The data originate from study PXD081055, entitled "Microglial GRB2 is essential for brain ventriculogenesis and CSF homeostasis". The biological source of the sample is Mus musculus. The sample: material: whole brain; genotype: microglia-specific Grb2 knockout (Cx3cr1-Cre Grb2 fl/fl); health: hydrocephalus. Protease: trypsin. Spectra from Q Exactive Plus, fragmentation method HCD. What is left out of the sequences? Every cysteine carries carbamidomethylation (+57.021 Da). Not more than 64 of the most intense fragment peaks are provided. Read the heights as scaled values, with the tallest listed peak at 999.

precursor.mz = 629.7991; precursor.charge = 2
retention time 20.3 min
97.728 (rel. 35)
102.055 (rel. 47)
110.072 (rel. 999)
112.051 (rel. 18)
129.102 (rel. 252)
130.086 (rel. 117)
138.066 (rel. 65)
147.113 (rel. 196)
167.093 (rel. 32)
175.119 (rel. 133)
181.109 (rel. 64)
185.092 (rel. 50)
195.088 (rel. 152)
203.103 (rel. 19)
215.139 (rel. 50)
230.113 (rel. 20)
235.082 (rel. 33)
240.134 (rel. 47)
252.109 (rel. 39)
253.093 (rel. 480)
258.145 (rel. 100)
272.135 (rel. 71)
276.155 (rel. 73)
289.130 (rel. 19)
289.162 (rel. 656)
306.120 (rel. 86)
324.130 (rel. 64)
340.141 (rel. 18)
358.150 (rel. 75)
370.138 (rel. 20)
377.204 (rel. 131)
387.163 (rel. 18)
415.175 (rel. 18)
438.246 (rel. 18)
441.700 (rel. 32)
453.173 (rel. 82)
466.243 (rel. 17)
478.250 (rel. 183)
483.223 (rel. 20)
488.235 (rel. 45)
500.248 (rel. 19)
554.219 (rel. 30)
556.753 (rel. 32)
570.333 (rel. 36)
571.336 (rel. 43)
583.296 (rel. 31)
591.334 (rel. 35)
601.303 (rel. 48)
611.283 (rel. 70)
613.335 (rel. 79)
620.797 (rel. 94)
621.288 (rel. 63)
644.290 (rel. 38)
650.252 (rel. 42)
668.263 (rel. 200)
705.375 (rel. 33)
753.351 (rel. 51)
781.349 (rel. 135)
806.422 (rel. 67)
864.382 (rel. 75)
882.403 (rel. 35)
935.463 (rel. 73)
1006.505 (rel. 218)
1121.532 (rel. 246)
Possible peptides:
1) HDAETNITTEK	0.99
Modifications: none | Mass error: -0.0 ppm | Explained intensity: 69% | Backbone bonds with an ion: 10 of 10 | Protein: Kinesin-like protein KIF1A (Kif1a, P33173) | Protein's organism: Mus musculus | Order taken from the database: none
Marked peaks: 110.072 H immonium, 253.093 b2, 129.102 y1-18, 1121.532 y10, 1006.505 y9, 668.263 b6, 147.113 y1, 478.250 y4, 781.349 b7, 377.204 y3, 130.086 y1-17, 258.145 y2-18, 620.797 p-18^2+, 306.120 b3-18, 453.173 b4, 864.382 b8-18, 276.155 y2, 935.463 y8, 806.422 y7, 324.130 b3, 621.288 p-17^2+, 753.351 a7, 185.092 internal TT-18, 215.139 internal IT, 102.055 E immonium, 650.252 b6-18, 591.334 y5, 882.403 b8, 705.375 y6, 235.082 b2-18, 441.700 b8^2+, 554.219 b5, 483.223 b9-18^2+, 203.103 internal TT